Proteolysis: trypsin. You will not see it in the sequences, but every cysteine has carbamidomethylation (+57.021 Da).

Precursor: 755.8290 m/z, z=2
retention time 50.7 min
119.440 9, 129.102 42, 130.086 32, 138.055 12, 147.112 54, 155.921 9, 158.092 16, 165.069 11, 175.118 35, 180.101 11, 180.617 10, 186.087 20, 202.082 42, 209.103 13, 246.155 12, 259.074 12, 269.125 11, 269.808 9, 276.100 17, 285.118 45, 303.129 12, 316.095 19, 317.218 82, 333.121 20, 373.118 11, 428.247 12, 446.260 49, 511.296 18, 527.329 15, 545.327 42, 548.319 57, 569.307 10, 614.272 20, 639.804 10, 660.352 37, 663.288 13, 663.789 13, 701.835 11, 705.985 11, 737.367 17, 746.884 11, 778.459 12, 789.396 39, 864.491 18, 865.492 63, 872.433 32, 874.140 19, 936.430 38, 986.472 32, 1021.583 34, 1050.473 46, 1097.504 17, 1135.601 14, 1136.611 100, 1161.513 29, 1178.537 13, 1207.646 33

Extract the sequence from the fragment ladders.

The precursor ion (m/z 755.8290, charge 2+) has a neutral mass of 1509.643 Da.

The y ions, taken from the C-terminus, build up from water plus a proton (19.018):
y1 147.112: +128.094 = K
y3 317.218: +170.106 = tentatively A + V, or G + L/I, order unknown
y4 446.260: +129.042 = E
y5 545.327: +99.067 = V
y6 660.352: +115.025 = D
y7 789.396: +129.044 = E
y8 936.430: +147.034 = M(+15.99)
y9 1050.473: +114.043 = N
y10 1178.537: +128.064 = Q
The whole peptide (MH+) lies 332.11 above the last y ion, matching a gap (residues unknown)

b series from the N-terminal end, starting value H+ (1.007):
b2 186.087: +185.080 = tentatively A + N, or G + Q, order unknown
b3 333.121: +147.034 = M(+15.99)

That gives [gap 185.080]M(+15.99)QNM(+15.99)EDVE[gap 170.106]K; these steps do not settle the rest.

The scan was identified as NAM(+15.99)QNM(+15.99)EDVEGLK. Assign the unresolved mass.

The gap of 185.080 is NA, calculated 185.080.
The gap of 170.106 is GL, calculated 170.106.
The whole peptide comes to 1509.644 Da, against 1509.643 measured.

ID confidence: confident
What each peak is: 147.112 y1, 317.218 y3, 446.260 y4, 545.327 y5, 660.352 y6, 789.396 y7, 936.430 y8, 1050.473 y9, 1178.537 y10, 663.288 y11^2+, 186.087 b2, 333.121 b3, 129.102 y1-H2O, 130.086 y1-NH3, 428.247 y4-H2O, 872.433 y8-CH4SO, 986.472 y9-CH4SO, 1161.513 y10-NH3, 269.125 b3-CH4SO, 316.095 b3-NH3, 158.092 a2, 663.789 y11^2+ isotope